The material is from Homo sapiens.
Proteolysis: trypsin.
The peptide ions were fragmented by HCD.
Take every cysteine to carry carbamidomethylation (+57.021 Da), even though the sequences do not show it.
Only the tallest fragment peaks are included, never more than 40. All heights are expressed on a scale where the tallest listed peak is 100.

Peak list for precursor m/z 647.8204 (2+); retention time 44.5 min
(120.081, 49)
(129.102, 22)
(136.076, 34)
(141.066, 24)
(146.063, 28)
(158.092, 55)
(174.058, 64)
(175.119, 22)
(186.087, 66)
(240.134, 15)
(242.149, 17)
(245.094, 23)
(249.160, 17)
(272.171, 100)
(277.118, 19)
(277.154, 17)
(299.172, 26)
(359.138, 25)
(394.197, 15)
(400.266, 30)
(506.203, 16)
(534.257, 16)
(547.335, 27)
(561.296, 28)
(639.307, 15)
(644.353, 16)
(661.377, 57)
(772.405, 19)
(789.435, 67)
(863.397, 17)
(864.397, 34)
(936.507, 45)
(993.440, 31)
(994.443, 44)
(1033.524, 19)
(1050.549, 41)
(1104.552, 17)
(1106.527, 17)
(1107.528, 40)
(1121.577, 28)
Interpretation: (ac)-MANFQNFKPR
P(correct): 99%
Chemical formula: C58H87N17O15S; Calculated mass: 1293.6288 Da; Source protein: Hypoxia-inducible factor 1-alpha inhibitor (HIF1AN, Q9NWT6); Organism: Homo sapiens; Observed mass: 1293.626 Da
Fragment matches:
* 175.119 = y_1
* 272.171 = y_2
* 400.266 = y_3
* 547.335 = y_4
* 661.377 = y_5
* 789.435 = y_6
* 936.507 = y_7
* 1050.549 = y_8
* 1121.577 = y_9
* 561.296 = y_9(2+)
* 174.058 = b_1
* 245.094 = b_2
* 359.138 = b_3
* 506.203 = b_4
* 158.092 = y_1-17
* 644.353 = y_5-17
* 772.405 = y_6-17
* 1033.524 = y_8-17
* 1104.552 = y_9-17
* 146.063 = a_1
* 639.307 = precursor-17(2+)
* 186.087 = int AN
* 120.081 = imm(F)